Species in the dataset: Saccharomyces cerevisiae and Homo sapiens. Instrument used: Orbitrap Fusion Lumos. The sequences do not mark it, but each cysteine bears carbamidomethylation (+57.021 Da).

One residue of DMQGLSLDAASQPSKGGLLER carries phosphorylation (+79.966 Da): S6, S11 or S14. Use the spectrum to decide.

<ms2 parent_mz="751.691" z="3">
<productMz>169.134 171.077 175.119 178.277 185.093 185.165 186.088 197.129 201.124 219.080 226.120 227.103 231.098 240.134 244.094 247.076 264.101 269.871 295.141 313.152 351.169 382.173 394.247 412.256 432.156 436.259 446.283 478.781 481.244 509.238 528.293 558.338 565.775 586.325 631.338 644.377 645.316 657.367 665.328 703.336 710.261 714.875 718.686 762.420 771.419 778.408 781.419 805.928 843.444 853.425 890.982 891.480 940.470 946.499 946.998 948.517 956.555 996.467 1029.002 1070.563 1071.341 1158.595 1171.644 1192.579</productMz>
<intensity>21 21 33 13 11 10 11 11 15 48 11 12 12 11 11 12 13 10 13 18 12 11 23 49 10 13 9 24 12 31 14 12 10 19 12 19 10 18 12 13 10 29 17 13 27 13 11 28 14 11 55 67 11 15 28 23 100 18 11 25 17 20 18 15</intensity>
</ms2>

Position of the modification: S6. Written out: DMQGLS(ph)LDAASQPSKGGLLER. y11^2+ at 586.325, y14^2+ at 714.875 and y15^2+ at 771.419 will fit S6 but will not fit S11. Ion(s) y14^2+ at 714.875, y15^2+ at 771.419 and y9 at 956.555: match for S6, no match for S14.

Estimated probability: 0.99
Peaks accounted for:
ion	m/z
y1	175.119
a2	219.080
b2	247.076
internal-SQP-H2O	295.141
internal-SQP	313.152
b4	432.156
y9^2+	478.781
y11^2+	586.325
y6	644.377
y13^2+	657.367
y14^2+	714.875
y15-H2O^2+	762.420
y15^2+	771.419
y16-H3PO4^2+	805.928
y18-H3PO4^2+	890.982
y18-H3PO4^2+ 13C	891.480
y9	956.555
y11	1171.644